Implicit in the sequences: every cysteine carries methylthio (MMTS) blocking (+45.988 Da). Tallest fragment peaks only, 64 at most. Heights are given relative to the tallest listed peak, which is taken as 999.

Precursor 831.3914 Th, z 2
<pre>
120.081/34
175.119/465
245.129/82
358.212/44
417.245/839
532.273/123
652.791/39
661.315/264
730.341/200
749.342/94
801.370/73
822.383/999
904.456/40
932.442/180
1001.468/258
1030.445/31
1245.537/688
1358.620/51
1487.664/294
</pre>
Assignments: {"Imm-F": 120.081, "y(1)": 175.119, "b(2)": 245.129, "b(3)": 358.212, "y(3)": 417.245, "y(4)": 532.273, "y(10)++": 652.791, "y(5)": 661.315, "b(6)": 730.341, "y(12)-NH3++": 749.342, "precursor-H2O++": 822.383, "y(7)": 932.442, "b(8)": 1001.468, "y(8)-NH3": 1030.445, "b(10)": 1245.537, "b(11)": 1358.620, "b(12)": 1487.664}
First choice: FPIEQDRDEDLER
ID confidence: very strong
Competing matches: nothing close
Modified residues: none; Monoisotopic mass: 1660.7693 Da; Mass error: -0.6 ppm; Precursor neutral mass: 1660.768 Da; Order not shown by the fragments: F1-P2, E4-D6, R7-D8

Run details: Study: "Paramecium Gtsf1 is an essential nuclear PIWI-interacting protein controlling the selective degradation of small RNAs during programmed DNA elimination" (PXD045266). Sample from Paramecium triaurelia. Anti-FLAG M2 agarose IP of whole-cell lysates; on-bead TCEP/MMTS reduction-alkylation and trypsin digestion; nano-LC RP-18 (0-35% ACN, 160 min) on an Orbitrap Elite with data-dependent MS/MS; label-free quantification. Recorded for this sample: strain: 51; material: whole cells; time: about 1.5 h before onset of autogamy; extract: anti-FLAG immunoprecipitation. Cleaved with trypsin. Measurements were performed with LTQ Orbitrap Elite as the instrument.